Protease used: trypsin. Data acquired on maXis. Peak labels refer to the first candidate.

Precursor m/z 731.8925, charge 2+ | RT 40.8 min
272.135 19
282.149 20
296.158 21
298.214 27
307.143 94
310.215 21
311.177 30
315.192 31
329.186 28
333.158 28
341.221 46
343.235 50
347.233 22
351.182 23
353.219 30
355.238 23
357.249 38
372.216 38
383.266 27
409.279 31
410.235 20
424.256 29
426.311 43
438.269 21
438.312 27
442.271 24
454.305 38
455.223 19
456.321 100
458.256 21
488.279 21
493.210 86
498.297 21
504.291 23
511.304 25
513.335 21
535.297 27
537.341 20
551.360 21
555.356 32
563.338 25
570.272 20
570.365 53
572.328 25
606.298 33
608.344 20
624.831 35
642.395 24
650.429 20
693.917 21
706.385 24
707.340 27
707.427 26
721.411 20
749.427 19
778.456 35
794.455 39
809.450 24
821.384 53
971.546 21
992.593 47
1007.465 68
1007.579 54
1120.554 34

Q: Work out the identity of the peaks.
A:
ion	m/z
y2	307.143
y4	493.210
y5	606.298
y6	707.340
y7	821.384
y8	1007.465
y9	1120.554
y10++	624.831
b3	343.235
b4	456.321
b5	642.395
b4-H2O	438.312

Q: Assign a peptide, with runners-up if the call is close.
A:
  TIKLWNTLGEC[Carbamidomethyl]K (prob. 99%)

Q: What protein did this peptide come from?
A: Predicted protein (LOC123449378, F2D6E2), residues 140 to 151; the same sequence is also encoded elsewhere (other genes: 1).

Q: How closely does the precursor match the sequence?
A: Theory gives m/z 731.8898; the error is then +3.7 ppm.

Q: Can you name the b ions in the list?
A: b3, b4 and b5.